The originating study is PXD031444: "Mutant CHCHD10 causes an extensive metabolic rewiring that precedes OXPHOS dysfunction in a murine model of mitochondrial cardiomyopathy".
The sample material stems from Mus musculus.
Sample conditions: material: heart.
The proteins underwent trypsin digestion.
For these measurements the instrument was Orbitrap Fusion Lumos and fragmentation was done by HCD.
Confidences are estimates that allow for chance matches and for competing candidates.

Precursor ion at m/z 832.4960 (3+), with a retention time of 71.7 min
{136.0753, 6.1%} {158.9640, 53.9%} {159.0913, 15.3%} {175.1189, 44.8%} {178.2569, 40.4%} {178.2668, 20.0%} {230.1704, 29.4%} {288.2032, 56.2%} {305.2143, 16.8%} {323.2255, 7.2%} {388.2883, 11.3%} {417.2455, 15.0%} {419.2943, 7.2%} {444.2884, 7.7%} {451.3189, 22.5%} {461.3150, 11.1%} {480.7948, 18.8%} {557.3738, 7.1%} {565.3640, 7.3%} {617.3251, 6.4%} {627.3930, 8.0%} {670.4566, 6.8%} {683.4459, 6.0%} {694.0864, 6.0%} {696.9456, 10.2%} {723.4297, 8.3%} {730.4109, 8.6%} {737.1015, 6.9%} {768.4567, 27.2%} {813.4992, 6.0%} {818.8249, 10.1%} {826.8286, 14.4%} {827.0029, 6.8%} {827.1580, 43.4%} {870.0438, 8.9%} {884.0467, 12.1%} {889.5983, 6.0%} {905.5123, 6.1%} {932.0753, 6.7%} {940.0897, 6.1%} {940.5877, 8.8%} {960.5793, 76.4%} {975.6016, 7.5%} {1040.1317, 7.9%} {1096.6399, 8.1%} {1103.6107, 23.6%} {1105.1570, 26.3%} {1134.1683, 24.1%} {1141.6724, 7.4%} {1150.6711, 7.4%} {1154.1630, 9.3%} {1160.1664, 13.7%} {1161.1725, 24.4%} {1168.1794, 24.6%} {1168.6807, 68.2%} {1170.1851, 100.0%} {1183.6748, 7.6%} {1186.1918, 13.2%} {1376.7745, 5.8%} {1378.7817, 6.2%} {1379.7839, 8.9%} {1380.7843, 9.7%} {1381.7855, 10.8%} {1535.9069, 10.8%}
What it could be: {"[TMTpro]-RILASDK[TMTpro]PYILAEELR": 0.90}
Modified residues: a TMTpro tag on the N-terminus and a TMTpro tag on K7
Monoisotopic mass: 2494.4768 Da
Error: -4.3 ppm
Share of listed intensity explained: 35%
Bond coverage: 10 of 15
Observed mass: 2494.466 Da
Cleavage: one end was not made by the enzyme
Peak annotations:
{136.0753, 6.1%} [immonium Y] {158.9640, 53.9%} [none] {159.0913, 15.3%} [none] {175.1189, 44.8%} [y1] {178.2569, 40.4%} [none] {178.2668, 20.0%} [none] {230.1704, 29.4%} [none] {288.2032, 56.2%} [y2] {305.2143, 16.8%} [cleaved tag] {323.2255, 7.2%} [none] {388.2883, 11.3%} [none] {417.2455, 15.0%} [y3] {419.2943, 7.2%} [none] {444.2884, 7.7%} [none] {451.3189, 22.5%} [none] {461.3150, 11.1%} [b1] {480.7948, 18.8%} [b6++] {557.3738, 7.1%} [b2-NH3] {565.3640, 7.3%} [none] {617.3251, 6.4%} [y5] {627.3930, 8.0%} [none] {670.4566, 6.8%} [b3-NH3] {683.4459, 6.0%} [none] {694.0864, 6.0%} [none] {696.9456, 10.2%} [b7++] {723.4297, 8.3%} [none] {730.4109, 8.6%} [y6] {737.1015, 6.9%} [none] {768.4567, 27.2%} [y10++] {813.4992, 6.0%} [none] {818.8249, 10.1%} [none] {826.8286, 14.4%} [prec-NH3+++] {827.0029, 6.8%} [b9++] {827.1580, 43.4%} [none] {870.0438, 8.9%} [none] {884.0467, 12.1%} [none] {889.5983, 6.0%} [none] {905.5123, 6.1%} [none] {932.0753, 6.7%} [none] {940.0897, 6.1%} [b11++] {940.5877, 8.8%} [b11++ 13C] {960.5793, 76.4%} [b6] {975.6016, 7.5%} [b12++] {1040.1317, 7.9%} [b13++] {1096.6399, 8.1%} [none] {1103.6107, 23.6%} [y9] {1105.1570, 26.3%} [none] {1134.1683, 24.1%} [none] {1141.6724, 7.4%} [none] {1150.6711, 7.4%} [none] {1154.1630, 9.3%} [none] {1160.1664, 13.7%} [none] {1161.1725, 24.4%} [none] {1168.1794, 24.6%} [none] {1168.6807, 68.2%} [none] {1170.1851, 100.0%} [none] {1183.6748, 7.6%} [none] {1186.1918, 13.2%} [none] {1376.7745, 5.8%} [none] {1378.7817, 6.2%} [none] {1379.7839, 8.9%} [none] {1380.7843, 9.7%} [none] {1381.7855, 10.8%} [none] {1535.9069, 10.8%} [y10]